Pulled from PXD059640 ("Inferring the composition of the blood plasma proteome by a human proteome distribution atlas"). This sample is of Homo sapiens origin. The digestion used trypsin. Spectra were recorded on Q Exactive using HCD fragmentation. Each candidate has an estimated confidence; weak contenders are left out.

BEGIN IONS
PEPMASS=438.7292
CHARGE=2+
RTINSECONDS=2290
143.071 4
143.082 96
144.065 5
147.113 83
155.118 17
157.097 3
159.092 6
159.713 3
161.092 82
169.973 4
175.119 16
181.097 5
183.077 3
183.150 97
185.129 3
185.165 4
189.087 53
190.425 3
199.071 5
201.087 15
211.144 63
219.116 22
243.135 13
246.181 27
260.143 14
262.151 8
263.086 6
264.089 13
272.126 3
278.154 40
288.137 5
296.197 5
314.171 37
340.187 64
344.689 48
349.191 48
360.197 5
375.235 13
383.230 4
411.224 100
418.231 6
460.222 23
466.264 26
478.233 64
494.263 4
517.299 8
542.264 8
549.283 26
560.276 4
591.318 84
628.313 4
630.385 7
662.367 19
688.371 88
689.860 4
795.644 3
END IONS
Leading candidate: STPLEAMK 0.99
Chemical formula: C37H65N9O13S
Calculated mass: 875.4423 Da
Precursor error: +1.8 ppm
Intensity explained: 72%
Backbone bonds with an ion: 6 of 7
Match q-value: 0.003
Taxon: Homo sapiens
Order not fixed by the main ion series: S1-T2
Labelled peaks: y1 = 147.113, a2 = 161.092, internal-EA-18 = 183.077, internal-PL-28 = 183.150, b2 = 189.087, internal-EA = 201.087, internal-PL = 211.144, internal-LE = 243.135, y2-18 = 260.143, y2 = 278.154, internal-LEA = 314.171, internal-PLE = 340.187, y6(2+) = 344.689, y3 = 349.191, internal-PLEA = 411.224, y4-18 = 460.222, y4 = 478.233, internal-PLEAM = 542.264, y5 = 591.318, y6 = 688.371